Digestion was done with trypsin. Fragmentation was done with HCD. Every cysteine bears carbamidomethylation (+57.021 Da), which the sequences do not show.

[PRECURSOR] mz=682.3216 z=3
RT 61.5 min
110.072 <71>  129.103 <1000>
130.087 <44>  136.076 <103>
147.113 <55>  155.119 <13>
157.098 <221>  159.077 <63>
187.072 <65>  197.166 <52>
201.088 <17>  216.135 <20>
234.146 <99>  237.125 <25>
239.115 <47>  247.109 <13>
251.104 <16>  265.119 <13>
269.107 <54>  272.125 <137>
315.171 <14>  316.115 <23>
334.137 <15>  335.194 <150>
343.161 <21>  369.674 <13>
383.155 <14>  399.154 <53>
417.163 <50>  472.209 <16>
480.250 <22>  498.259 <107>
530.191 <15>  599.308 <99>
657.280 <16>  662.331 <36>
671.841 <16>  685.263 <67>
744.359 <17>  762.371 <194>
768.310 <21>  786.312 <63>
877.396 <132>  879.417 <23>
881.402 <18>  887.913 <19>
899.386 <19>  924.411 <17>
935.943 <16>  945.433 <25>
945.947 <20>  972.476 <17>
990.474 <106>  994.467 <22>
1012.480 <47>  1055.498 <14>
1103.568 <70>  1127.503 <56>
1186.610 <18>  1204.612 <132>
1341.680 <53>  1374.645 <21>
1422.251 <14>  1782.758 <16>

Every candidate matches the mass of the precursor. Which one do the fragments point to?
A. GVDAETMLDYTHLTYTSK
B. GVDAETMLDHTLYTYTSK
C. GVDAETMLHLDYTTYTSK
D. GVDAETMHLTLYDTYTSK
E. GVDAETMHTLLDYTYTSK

E, i.e. GVDAETMHTLLDYTYTSK.

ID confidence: 0.99
Fragment assignments:
129.10: a2
157.10: b2
762.37: y6
335.19: y3
272.13: b3
1204.61: y10
877.40: y7
498.26: y4
990.47: y8
136.08: imm Y
234.15: y2
599.31: y5
110.07: imm H
1103.57: y9
187.07: internal-DA
159.08: internal-DA-CO
147.11: y1
269.11: internal-MH
1341.68: y11
417.16: internal-DAET
239.12: internal-HT
130.09: y1-NH3
662.33: y11-H2O 2+
237.13: internal-YT-CO
316.12: internal-DAE
480.25: y4-H2O
994.47: y17 2+
343.16: b4
216.14: y2-H2O
1186.61: y10-H2O
744.36: y6-H2O
972.48: y8-H2O
201.09: internal-AE
472.21: b5
935.94: y16-H2O 2+
1055.50: b10
315.17: a4
247.11: internal-YT-H2O
265.12: internal-YT